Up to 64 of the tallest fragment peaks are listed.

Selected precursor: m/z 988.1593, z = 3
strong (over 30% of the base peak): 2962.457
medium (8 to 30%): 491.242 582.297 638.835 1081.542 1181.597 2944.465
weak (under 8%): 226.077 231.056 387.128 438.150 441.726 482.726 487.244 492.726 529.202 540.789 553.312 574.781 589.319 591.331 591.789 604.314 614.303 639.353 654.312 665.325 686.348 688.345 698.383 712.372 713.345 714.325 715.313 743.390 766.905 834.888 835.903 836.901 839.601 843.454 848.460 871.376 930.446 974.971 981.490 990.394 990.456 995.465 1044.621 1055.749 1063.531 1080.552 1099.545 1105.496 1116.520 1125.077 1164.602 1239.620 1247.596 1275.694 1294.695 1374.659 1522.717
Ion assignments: y(4) 487.244 | y(7) 843.454 | y(13) 1374.659 | y(15)^2+ 834.888 | y(21)^2+ 1125.077 | b(7) 714.325 | b(10) 981.490 | b(10)^2+ 491.242 | b(11) 1080.552 | b(11)^2+ 540.789 | b(12) 1181.597 | b(13) 1294.695 | y(6)-H2O 712.372 | y(6)-NH3 713.345 | b(10)-NH3^2+ 482.726 | b(11)-NH3 1063.531 | b(12)-H2O^2+ 582.297 | b(13)-H2O^2+ 638.835 | parent 2962.457
Peptide: KGPGMENPVAVTIFFGANDSSLKDENPK
P(correct): 0.90
Theoretical neutral mass: 2961.4542 Da
Precursor mass error: +0.6 ppm
Protein's organism: Mus musculus
Neutral mass: 2961.456 Da

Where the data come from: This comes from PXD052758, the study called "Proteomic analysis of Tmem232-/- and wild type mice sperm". The sample material stems from Mus musculus. Conditions of this sample: material: sperm from caudal epididymis; time: 8 weeks old; multiplexed genotypes: Tmem232 knockout and wild type. Enzyme used for proteolysis: trypsin. Acquisition was done on timsTOF Pro. Note that fragments of known charge are reported as if singly charged.